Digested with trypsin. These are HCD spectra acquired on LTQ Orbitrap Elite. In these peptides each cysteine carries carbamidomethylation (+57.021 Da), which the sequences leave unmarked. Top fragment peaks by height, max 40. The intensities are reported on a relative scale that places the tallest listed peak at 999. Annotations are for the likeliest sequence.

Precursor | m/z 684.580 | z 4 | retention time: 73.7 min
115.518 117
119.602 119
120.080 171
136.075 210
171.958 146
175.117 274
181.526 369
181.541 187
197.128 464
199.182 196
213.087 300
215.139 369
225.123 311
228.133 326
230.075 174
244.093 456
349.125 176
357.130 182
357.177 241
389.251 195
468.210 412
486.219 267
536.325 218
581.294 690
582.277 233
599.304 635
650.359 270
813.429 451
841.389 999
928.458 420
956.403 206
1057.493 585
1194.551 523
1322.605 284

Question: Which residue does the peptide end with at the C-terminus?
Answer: R = arginine.

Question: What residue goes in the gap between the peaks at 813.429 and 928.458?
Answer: The observed gap, 115.029, agrees with the residue mass of aspartate (D), 115.027.

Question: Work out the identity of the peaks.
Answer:
- y1 +R, 175.12
- y3 +LT, 389.25
- y4 +F, 536.33
- y5 +N, 650.36
- y6 +Y, 813.43
- y7 +D, 928.46
- y8 +E, 1057.49
- y9 +H, 1194.55
- y10 +Q, 1322.61
- y13++ +PDF, 841.39
- b4, 486.22
- b5 +L, 599.30
- b2-H2O, 225.12
- b4-H2O, 468.21
- b5-H2O, 581.29
- b5-NH3, 582.28
- a2, 215.14
- int DP, 213.09
- int NL, 228.13
- int ND, 230.08
- int EN, 244.09
- int IEN, 357.18
- Imm-F, 120.08
- Imm-Y, 136.08

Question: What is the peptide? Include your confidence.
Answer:
1. EIENLILNDPDFQHEDYNFLTR (very high, 99%)

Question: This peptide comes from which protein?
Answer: Peroxisomal acyl-coenzyme A oxidase 1 (Acox1, Q9R0H0), residues 35 to 56; the same sequence is also encoded elsewhere (other genes: 1).

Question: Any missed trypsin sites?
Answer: None were missed.

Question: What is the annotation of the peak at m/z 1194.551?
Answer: The peak at m/z 1194.551 belongs to y9, i.e. the last 9 residues (HEDYNFLTR), charge 1+.